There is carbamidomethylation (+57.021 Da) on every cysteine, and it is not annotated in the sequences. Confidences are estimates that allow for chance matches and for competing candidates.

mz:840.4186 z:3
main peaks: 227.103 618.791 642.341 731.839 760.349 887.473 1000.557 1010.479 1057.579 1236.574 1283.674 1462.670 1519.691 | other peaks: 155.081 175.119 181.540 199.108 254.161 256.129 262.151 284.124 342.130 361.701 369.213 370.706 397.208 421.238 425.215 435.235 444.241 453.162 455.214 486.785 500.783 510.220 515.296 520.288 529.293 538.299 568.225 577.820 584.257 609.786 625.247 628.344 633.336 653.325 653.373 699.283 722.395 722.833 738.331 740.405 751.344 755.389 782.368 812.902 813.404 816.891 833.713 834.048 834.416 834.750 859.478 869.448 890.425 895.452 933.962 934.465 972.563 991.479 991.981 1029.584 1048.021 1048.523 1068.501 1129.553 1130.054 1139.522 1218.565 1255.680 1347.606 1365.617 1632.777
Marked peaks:
y1 +R: 175.119
y2 +S: 262.151
y3 +Y: 425.215
y4 +L: 538.299
y5 +D: 653.325
y6 +E: 782.368
y7 +L: 895.452
y8 +D: 1010.479
y9 +E: 1139.522
y10 +P: 1236.574
y10^2: 618.791
y11 +E: 1365.617
y12 +P: 1462.670
y12^2: 731.839
y13 +G: 1519.691
y13^2: 760.349
y14 +L: 1632.777
y14^2: 816.891
y15^2 +F: 890.425
b2 +RP: 254.161
b6: 653.373
b7 +S: 740.405
b7^2: 370.706
b8 +F: 887.473
b8^2: 444.241
b9 +L: 1000.557
b9^2: 500.783
b10 +G: 1057.579
b10^2: 529.293
b11^2 +P: 577.820
b12 +E: 1283.674
b12^2: 642.341
b14^2 +PE: 755.389
b15^2 +D: 812.902
b16^2 +L: 869.448
b17^2 +E: 933.962
b18^2 +D: 991.479
b19^2 +L: 1048.021
b20^2 +Y: 1129.553
y4-H2O: 520.288
y10-H2O: 1218.565
y10-H2O^2: 609.786
y11-H2O: 1347.606
y12-H2O^2: 722.833
y13-H2O^2: 751.344
b7-H2O: 722.395
b7-H2O^2: 361.701
b8-H2O^2: 435.235
b12-H2O^2: 633.336
a8: 859.478
a9: 972.563
a10: 1029.584
a12: 1255.680
prec-H2O^3: 834.416
prec-NH3^3: 834.750
internal-GP: 155.081
internal-PE-CO: 199.108
internal-PE: 227.103
internal-GPE: 284.124
internal-PED: 342.130
internal-LGPE: 397.208
internal-PEDL: 455.214
internal-PEPED: 568.225
internal-PEDLE: 584.257
internal-PEDLED: 699.283
b15^2+i: 813.404
b17^2+i: 934.465
b18^2+i: 991.981
b19^2+i: 1048.523
b20^2+i: 1130.054
First choice: RPQTGLSFLGPEPEDLEDLYSR
Certainty: 99%
Modified residues: none; Elemental formula: C111H171N29O38; Calculated monoisotopic mass: 2518.2340 Da; Mass error: -0.0 ppm; Bond coverage: 17 of 21; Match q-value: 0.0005; Protein match: 26S proteasome regulatory subunit 6B (PSMC4, P43686); Location: 22-43; Species: Homo sapiens; Precursor neutral mass: 2518.234 Da; Specificity: one end was not made by the enzyme; Order taken from the database: R1-P2, Q3-L6

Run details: Biological source: Homo sapiens. Digested with trypsin. Run on Orbitrap Eclipse.